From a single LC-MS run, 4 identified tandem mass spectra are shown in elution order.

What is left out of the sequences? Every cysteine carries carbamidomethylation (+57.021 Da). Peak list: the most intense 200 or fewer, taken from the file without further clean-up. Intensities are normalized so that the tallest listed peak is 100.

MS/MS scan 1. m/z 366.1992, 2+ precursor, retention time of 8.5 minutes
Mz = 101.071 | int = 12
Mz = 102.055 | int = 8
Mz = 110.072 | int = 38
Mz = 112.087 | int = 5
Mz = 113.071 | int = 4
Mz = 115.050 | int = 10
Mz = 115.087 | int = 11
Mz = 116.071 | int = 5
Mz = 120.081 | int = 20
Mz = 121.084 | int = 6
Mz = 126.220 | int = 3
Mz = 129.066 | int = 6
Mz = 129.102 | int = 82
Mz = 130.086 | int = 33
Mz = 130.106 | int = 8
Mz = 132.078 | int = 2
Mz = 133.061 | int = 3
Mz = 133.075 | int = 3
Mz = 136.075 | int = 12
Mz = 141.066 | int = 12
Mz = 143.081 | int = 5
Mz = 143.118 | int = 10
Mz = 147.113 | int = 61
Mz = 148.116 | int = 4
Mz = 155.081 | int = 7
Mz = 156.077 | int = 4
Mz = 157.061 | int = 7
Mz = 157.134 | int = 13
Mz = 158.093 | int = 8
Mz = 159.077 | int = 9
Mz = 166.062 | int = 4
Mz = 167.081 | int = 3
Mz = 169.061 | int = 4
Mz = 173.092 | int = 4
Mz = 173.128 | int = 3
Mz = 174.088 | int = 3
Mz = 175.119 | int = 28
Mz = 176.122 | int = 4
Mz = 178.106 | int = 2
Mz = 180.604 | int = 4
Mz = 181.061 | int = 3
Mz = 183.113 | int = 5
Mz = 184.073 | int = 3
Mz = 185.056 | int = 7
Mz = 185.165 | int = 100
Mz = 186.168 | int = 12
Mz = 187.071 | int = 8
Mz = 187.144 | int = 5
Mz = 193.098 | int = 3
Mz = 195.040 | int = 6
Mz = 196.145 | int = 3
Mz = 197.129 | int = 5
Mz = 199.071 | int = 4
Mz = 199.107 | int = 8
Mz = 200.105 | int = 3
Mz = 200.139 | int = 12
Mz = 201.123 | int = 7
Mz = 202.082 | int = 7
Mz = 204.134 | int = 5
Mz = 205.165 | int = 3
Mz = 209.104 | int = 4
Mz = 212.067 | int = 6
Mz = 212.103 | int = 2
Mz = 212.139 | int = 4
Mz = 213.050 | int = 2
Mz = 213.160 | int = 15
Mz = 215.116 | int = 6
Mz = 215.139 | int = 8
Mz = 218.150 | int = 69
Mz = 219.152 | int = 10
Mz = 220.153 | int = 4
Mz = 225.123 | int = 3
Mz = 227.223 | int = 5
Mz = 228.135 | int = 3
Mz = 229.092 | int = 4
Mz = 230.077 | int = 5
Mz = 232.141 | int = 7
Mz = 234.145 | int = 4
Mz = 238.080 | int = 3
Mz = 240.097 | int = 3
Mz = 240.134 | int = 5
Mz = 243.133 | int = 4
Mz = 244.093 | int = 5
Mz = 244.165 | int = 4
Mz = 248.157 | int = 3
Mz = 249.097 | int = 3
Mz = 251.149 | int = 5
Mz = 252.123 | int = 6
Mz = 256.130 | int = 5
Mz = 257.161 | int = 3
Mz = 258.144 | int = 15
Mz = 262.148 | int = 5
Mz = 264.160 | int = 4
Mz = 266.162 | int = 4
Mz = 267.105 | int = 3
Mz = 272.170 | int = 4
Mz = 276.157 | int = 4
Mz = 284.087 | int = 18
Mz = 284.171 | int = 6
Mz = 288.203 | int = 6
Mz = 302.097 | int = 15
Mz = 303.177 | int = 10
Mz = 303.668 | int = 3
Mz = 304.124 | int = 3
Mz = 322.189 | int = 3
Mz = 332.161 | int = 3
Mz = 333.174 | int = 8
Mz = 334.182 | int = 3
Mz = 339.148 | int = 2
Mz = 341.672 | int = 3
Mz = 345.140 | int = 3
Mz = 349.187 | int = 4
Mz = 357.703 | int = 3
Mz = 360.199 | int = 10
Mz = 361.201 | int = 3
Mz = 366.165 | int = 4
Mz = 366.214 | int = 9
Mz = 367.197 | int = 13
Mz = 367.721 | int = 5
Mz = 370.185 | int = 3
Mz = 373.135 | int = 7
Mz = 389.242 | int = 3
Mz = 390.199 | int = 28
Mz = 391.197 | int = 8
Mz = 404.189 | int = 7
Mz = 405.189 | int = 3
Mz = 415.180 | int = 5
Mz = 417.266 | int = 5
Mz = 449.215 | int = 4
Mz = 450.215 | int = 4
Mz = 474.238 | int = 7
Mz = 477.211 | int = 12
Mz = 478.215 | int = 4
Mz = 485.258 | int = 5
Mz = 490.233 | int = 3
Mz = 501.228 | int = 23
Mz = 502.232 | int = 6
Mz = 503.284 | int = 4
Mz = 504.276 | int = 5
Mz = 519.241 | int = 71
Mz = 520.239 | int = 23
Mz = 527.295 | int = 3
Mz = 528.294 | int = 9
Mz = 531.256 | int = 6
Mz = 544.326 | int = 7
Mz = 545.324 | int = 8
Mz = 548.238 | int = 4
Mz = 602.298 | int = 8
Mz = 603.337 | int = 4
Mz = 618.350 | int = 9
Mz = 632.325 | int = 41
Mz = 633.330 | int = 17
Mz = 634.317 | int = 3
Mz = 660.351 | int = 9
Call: VIEGDAK (98%)
Formula: C31H54N8O12
Backbone bonds with an ion: 6 of 6
Matched peaks: 185.17 = a2, 129.10 = y1-H2O, 519.24 = y5, 218.15 = y2, 147.11 = y1, 632.33 = y6, 130.09 = y1-NH3, 390.20 = y4, 501.23 = y5-H2O, 284.09 = internal EGD-H2O, 633.33 = y6 isotope, 213.16 = b2, 302.10 = internal EGD, 200.14 = y2-H2O, 186.17 = a2 isotope, 219.15 = y2 isotope, 130.11 = y1-H2O isotope, 102.06 = immonium E, 333.17 = y3, 201.12 = y2-NH3, 373.14 = internal EGDA, 502.23 = y5-H2O isotope, 244.09 = internal GDA, 415.18 = internal IEGD, 220.15 = y2 2nd isotope, 148.12 = y1 isotope

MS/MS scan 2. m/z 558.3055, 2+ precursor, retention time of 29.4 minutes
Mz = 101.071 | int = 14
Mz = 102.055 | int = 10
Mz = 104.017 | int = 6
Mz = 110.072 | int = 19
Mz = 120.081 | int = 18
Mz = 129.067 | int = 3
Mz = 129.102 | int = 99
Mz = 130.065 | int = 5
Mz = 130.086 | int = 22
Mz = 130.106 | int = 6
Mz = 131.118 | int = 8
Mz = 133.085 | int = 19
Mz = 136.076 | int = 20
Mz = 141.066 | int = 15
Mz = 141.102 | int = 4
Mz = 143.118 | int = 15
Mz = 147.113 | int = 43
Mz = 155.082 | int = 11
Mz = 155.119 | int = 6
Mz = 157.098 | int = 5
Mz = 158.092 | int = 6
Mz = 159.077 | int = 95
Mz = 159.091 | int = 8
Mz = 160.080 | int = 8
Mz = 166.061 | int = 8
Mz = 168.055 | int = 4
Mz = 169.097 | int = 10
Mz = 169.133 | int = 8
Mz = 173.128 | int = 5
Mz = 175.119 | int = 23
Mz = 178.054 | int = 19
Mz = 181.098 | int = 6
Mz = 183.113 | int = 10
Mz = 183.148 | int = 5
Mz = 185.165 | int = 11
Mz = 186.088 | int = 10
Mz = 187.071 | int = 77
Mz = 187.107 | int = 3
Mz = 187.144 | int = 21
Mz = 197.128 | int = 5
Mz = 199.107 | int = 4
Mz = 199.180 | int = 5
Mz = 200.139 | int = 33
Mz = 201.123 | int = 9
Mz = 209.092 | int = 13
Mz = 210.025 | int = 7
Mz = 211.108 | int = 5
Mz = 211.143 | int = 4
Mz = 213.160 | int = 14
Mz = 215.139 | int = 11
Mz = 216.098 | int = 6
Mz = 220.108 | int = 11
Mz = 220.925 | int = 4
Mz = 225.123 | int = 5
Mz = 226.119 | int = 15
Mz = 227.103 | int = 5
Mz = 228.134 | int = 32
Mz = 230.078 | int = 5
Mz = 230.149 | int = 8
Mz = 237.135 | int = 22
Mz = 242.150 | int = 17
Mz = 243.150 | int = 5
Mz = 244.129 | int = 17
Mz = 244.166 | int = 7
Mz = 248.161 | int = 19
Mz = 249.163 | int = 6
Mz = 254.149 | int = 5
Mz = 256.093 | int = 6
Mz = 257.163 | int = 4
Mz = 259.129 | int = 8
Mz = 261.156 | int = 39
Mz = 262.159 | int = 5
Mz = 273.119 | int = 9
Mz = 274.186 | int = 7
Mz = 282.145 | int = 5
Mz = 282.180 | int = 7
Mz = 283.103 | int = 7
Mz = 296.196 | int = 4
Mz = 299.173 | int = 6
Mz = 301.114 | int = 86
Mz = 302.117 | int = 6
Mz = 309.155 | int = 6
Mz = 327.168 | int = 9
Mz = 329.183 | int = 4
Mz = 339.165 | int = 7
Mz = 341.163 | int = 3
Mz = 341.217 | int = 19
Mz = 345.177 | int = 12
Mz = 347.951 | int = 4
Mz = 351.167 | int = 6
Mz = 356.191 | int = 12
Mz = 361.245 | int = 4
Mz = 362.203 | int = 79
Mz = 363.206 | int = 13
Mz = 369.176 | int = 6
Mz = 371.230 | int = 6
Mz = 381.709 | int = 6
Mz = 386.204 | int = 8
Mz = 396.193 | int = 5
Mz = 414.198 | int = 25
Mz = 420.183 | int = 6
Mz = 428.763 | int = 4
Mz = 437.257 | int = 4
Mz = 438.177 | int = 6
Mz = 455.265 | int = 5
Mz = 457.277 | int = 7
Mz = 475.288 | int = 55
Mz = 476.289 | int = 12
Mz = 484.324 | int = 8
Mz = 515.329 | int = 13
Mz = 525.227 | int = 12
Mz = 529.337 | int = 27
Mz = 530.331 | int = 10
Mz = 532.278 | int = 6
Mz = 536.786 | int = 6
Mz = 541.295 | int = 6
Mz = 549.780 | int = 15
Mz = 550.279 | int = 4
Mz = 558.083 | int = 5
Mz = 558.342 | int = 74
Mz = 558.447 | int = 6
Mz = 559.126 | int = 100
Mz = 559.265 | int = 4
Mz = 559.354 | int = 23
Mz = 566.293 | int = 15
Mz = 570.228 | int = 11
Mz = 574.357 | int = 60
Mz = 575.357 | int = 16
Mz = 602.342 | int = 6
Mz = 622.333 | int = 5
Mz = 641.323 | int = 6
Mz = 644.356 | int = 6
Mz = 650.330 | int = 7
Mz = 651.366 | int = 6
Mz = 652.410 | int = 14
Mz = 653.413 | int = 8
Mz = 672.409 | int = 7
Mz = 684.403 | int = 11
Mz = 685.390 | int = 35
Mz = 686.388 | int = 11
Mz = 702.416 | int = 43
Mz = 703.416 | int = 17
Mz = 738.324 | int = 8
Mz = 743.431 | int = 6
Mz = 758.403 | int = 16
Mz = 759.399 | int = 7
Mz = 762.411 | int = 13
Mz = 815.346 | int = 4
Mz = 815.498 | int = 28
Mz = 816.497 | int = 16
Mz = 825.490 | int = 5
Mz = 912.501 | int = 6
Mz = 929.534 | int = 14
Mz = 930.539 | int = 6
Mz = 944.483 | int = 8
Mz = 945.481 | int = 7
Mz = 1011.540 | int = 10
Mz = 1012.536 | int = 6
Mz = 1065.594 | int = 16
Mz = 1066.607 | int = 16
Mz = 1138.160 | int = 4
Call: DANLQVITNK (99%)
Formula: C47H82N14O17
Backbone bonds with an ion: 8 of 9
Matched peaks: 129.10 = y1-H2O, 159.08 = a2, 301.11 = b3, 362.20 = y3, 187.07 = b2, 574.36 = y5, 475.29 = y4, 147.11 = y1, 702.42 = y6, 261.16 = y2, 685.39 = y6-NH3, 200.14 = internal NL-CO, 228.13 = internal NL, 815.50 = y7, 414.20 = b4, 130.09 = y1-NH3, 187.14 = internal IT-CO, 341.22 = internal LQV, 703.42 = y6 isotope, 244.13 = y2-NH3, 242.15 = internal LQ, 575.36 = y5 isotope, 816.50 = y7 isotope, 101.07 = immonium Q, 929.53 = y8, 213.16 = internal VI, 363.21 = y3 isotope, 356.19 = internal NLQ, 525.23 = b5-NH3, 345.18 = y3-NH3, 476.29 = y4 isotope, 215.14 = internal IT, 185.17 = internal VI-CO, 684.40 = y6-H2O, 686.39 = y6-NH3 isotope, 186.09 = internal AN, 273.12 = a3, 386.20 = a4, 160.08 = a2 isotope, 283.10 = b3-H2O, 457.28 = y4-H2O, 158.09 = internal AN-CO, 299.17 = internal ANL, 302.12 = b3 isotope, 130.11 = y1-H2O isotope, 641.32 = b6, 216.10 = internal TN, 930.54 = y8 isotope, 197.13 = internal IT-H2O, 262.16 = y2 isotope, 455.27 = internal NLQV, 329.18 = internal ITN

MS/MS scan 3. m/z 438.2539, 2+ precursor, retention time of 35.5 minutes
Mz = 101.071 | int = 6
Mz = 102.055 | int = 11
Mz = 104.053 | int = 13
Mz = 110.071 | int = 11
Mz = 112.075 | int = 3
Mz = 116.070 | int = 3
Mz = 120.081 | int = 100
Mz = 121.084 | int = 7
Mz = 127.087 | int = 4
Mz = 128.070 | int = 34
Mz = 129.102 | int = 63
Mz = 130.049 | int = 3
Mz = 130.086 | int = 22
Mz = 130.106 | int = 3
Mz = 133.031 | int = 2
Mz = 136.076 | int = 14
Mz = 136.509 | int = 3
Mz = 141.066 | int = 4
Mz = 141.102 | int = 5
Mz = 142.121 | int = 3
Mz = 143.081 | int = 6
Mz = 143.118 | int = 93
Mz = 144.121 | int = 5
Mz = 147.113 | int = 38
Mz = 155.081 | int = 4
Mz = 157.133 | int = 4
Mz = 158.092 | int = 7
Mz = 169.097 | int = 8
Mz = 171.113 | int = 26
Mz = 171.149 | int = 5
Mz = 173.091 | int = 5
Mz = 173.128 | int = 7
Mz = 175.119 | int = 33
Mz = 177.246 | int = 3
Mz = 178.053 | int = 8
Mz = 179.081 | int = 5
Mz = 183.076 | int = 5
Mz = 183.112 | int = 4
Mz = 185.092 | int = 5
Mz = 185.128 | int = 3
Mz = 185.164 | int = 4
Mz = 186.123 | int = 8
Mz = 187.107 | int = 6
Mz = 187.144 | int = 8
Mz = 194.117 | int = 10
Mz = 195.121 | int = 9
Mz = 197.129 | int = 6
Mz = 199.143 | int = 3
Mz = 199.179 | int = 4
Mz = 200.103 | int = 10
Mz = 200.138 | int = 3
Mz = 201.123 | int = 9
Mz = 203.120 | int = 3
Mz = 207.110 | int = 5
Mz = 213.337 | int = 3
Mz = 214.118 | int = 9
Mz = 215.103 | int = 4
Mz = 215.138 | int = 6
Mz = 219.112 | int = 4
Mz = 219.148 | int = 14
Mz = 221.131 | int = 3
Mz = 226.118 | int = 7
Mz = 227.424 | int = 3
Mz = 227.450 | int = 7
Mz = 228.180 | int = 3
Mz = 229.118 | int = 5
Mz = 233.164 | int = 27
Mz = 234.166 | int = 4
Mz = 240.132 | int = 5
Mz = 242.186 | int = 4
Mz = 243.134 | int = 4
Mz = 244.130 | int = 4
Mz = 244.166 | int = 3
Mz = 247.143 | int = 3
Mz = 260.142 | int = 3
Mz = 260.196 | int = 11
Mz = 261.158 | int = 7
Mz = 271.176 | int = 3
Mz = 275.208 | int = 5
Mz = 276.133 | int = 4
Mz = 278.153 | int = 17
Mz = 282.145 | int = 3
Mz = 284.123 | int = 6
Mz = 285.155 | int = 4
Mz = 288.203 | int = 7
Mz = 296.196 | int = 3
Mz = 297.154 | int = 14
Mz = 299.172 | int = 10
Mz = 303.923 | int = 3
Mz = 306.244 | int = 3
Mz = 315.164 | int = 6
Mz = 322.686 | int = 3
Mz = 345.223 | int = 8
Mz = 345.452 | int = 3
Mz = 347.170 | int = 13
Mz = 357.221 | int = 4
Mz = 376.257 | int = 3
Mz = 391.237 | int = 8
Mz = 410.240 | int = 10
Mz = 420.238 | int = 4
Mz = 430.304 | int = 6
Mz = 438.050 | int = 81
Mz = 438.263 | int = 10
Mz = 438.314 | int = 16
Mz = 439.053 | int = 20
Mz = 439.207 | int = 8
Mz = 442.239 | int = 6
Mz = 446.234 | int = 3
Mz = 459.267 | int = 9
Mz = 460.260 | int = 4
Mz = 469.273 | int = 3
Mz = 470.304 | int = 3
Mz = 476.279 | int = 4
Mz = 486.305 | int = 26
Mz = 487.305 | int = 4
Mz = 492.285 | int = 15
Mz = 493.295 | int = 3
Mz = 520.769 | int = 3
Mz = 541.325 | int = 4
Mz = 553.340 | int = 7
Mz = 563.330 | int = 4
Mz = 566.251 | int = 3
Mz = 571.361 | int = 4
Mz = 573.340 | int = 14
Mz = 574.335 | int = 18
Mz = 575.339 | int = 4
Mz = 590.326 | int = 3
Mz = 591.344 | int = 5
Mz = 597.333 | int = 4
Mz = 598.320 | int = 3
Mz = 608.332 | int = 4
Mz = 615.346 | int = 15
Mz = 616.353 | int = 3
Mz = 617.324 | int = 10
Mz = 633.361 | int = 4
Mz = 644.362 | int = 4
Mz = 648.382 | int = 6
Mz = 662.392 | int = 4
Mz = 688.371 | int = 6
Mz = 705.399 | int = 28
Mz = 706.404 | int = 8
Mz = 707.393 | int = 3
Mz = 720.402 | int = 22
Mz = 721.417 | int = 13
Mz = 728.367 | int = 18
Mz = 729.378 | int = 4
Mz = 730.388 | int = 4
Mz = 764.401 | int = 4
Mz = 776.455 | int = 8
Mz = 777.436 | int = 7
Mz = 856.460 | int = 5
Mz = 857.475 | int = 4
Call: GLNVTIMK (90%)
Formula: C38H70N10O11S
Backbone bonds with an ion: 6 of 7
Matched peaks: 143.12 = a2, 129.10 = y1-H2O, 147.11 = y1, 705.40 = y6, 171.11 = b2, 130.09 = y1-NH3, 278.15 = y2, 492.29 = y4, 297.15 = internal NVT-H2O, 573.34 = y5-H2O, 104.05 = immonium M, 706.40 = y6 isotope, 391.24 = y3, 688.37 = y6-NH3, 315.16 = internal NVT, 144.12 = a2 isotope, 285.16 = b3, 260.14 = y2-H2O, 130.11 = y1-H2O isotope

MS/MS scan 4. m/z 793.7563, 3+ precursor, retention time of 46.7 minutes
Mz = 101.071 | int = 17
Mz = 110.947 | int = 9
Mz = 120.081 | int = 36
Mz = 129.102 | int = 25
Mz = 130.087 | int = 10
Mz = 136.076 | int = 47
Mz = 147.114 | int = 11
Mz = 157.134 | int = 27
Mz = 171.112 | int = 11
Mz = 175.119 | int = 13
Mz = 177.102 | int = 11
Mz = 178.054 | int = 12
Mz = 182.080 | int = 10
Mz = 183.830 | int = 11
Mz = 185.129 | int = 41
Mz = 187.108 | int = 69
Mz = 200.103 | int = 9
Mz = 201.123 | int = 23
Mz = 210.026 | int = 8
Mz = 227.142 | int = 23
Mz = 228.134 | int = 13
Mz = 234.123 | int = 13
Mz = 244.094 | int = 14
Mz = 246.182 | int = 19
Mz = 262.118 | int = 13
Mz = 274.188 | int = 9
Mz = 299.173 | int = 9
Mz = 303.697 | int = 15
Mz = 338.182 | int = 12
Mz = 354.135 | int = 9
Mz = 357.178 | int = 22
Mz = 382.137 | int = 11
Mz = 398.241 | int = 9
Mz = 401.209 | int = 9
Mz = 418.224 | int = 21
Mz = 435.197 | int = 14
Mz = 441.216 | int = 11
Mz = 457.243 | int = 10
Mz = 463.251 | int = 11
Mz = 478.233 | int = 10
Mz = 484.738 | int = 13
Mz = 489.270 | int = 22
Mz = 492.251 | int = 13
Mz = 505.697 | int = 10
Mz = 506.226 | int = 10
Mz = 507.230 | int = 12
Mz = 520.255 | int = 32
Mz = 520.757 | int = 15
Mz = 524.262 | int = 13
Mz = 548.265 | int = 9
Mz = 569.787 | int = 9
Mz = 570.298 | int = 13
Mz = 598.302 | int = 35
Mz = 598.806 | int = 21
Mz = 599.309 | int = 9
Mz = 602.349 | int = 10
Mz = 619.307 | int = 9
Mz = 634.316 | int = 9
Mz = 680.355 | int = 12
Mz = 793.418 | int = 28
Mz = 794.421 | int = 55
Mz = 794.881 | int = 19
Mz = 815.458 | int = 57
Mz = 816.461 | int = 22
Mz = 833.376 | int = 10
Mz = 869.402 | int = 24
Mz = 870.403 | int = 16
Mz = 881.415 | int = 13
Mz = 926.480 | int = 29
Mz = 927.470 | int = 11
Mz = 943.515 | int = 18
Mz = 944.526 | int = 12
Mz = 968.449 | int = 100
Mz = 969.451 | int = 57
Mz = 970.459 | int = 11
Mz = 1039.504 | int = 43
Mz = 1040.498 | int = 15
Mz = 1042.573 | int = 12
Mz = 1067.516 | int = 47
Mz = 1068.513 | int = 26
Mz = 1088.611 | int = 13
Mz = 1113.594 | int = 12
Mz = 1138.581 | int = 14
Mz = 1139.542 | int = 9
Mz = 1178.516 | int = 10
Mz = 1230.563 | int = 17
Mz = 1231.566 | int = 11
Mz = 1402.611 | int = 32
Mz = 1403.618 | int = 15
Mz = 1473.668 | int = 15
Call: KDVNPDEAVAVGAAVQGGVLAGDVK (99%)
Formula: C102H171N29O36
Backbone bonds with an ion: 14 of 24
Matched peaks: 968.45 = b9, 815.46 = y9, 969.45 = b9 isotope, 1039.50 = b10, 598.30 = b12^2+, 520.26 = b10^2+, 926.48 = y10-NH3, 129.10 = y1-H2O, 869.40 = b8, 489.27 = y5, 357.18 = internal LAGD, 816.46 = y9 isotope, 598.81 = b12^2+ isotope, 418.22 = y4, 246.18 = y2, 943.52 = y10, 101.07 = immonium Q, 870.40 = b8 isotope, 520.76 = b10^2+ isotope, 244.09 = internal AGD, 1138.58 = b11, 435.20 = b8^2+, 484.74 = b9^2+, 228.13 = internal AVG, 944.53 = y10 isotope, 1042.57 = y11, 463.25 = y10-H2O^2+, 147.11 = y1, 970.46 = b9 2nd isotope, 602.35 = y6, 130.09 = y1-NH3, 457.24 = b4, 599.31 = b12^2+ 2nd isotope, 569.79 = b11^2+, 299.17 = internal AVQ, 200.10 = internal GAA, 401.21 = y4-NH3

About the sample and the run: Digested with trypsin. Note that the instrument was Q Exactive.